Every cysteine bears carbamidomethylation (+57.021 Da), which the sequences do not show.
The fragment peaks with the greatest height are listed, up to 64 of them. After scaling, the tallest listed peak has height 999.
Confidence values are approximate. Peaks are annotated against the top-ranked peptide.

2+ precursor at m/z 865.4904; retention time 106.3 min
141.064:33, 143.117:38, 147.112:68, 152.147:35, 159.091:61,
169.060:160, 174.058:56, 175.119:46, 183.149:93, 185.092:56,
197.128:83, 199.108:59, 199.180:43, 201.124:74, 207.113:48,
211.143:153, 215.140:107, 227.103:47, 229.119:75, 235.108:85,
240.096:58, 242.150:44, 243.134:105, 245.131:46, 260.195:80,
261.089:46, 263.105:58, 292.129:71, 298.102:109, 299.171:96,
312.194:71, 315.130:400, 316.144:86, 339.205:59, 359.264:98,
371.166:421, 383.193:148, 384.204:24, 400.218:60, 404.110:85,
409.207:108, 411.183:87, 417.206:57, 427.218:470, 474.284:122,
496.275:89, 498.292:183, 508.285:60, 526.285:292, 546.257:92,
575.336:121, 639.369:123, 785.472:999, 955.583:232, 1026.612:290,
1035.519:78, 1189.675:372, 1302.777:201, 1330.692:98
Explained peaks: y1+ +K 147.11 | y2+ +L 260.20 | y3+ +V 359.26 | y4+ +D 474.28 | y5+ +T 575.34 | y7+ +PI 785.47 | y9+ +GI 955.58 | y10+ +A 1026.61 | y11+ +Y 1189.68 | b3+ +GQE 315.13 | b2-NH3+ 169.06 | b3-NH3+ 298.10 | b4-NH3+ 411.18 | int(IP-CO) 183.15 | int(IT-H2O) 197.13 | int(YA-CO) 207.11 | int(IP) 211.14 | int(IT) 215.14 | int(YA) 235.11 | int(AGI) 242.15 | int(EL) 243.13 | int(YAG) 292.13 | int(PITD) 427.22 | int(PITDV) 526.29 | int(PITDVL) 639.37
Proposed sequence: GQELLYAGIPITDVLK
Probability: 99%
Mods: none; Chemical formula: C80H132N18O24; Monoisotopic mass: 1728.9662 Da; Error: +0.0 ppm; Bonds covered: 10 of 15; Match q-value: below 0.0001

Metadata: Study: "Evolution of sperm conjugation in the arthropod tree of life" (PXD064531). Sample conditions: organism: Cuerna striata; material: spermatostyles (pooled from several males); extract: SDS-PAGE gel slice, in-gel tryptic digest; fraction: gel slice 2. Digest: trypsin. The instrument used was Orbitrap Fusion Lumos.